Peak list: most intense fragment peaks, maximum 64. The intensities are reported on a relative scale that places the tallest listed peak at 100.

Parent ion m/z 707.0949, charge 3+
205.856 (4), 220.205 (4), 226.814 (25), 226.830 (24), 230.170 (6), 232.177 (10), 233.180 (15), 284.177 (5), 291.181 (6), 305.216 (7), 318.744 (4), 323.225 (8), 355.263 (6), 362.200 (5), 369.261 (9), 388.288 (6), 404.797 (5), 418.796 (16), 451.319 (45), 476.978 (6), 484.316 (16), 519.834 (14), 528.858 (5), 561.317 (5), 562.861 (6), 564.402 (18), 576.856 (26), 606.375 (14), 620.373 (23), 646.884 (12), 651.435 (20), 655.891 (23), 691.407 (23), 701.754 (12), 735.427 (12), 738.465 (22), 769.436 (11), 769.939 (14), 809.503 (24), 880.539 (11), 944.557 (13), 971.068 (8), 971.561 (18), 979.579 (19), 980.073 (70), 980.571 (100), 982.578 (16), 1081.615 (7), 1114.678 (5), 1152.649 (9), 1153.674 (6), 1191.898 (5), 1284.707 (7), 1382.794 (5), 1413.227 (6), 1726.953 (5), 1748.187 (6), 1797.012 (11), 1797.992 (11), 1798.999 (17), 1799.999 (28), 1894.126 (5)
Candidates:
- (tmtpro)-K(tmtpro)VMANSAASSLK(tmtpro) (0.99)
Chemical formula: C74[13C]21H166N18[15N]6O26S
Calculated mass: 2118.2652 Da
Precursor error: -1.1 ppm
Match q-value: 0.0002
Stretches of unproven order: none
Peak annotations:
ion	m/z
cleaved tag	305.216
b_1++	369.261
b_2++	418.796
y_1	451.319
b_3++	484.316
b_4++	519.834
y_2	564.402
b_5++	576.856
b_6++	620.373
b_7-H2O++	646.884
y_3	651.435
b_7++	655.891
b_8++	691.407
y_4	738.465
b_10-H2O++	769.436
b_10-H2O++ M+1	769.939
y_5	809.503
y_6	880.539
y_8	1081.615
y_9	1152.649

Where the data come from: Proteolytic enzyme: trypsin. Acquired on Orbitrap Fusion Lumos.